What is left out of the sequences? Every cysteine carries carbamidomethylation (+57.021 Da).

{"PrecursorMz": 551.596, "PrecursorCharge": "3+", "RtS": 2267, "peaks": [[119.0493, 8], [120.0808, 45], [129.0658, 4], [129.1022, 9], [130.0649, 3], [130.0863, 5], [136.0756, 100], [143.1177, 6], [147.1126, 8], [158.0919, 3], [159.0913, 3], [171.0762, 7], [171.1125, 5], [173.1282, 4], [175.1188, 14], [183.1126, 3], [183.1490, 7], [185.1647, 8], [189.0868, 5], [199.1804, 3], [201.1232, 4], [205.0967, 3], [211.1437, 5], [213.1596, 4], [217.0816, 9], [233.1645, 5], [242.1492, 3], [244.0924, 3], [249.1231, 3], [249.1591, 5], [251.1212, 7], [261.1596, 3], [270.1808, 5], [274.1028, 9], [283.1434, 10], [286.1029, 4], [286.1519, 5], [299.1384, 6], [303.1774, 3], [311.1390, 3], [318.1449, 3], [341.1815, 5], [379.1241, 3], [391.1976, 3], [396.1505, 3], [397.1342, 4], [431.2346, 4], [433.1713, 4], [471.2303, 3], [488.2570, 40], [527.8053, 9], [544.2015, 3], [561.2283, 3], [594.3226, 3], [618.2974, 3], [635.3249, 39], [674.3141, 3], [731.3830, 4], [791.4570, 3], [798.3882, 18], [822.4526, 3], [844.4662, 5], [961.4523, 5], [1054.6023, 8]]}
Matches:
1. QDSTFLYYFGQQR, high
Mods: none | Theoretical neutral mass: 1651.7631 Da | Share of listed intensity explained: 63% | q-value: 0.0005 | Precursor neutral mass: 1651.766 Da | Residues whose order the peaks leave open: Q1-D2, S3-L6
Ions assigned:
mz,ion
120.0808,imm(F)
136.0756,imm(Y)
158.0919,y1-17
171.0762,ST-18 internal
175.1188,y1
189.0868,ST internal
205.0967,FG internal
233.1645,FL-28 internal
244.0924,b2
249.1231,TF internal
261.1596,FL internal
283.1434,YF-28 internal
286.1519,y2-17
303.1774,y2
311.1390,YF internal
431.2346,y3
471.2303,y4-17
488.2570,y4
561.2283,b5-18
618.2974,y5-17
635.3249,y5
674.3141,b6-18
798.3882,y6
961.4523,y7

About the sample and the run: Proteolytic enzyme: trypsin. The measurements used Q Exactive as the mass spectrometer and HCD for fragmentation.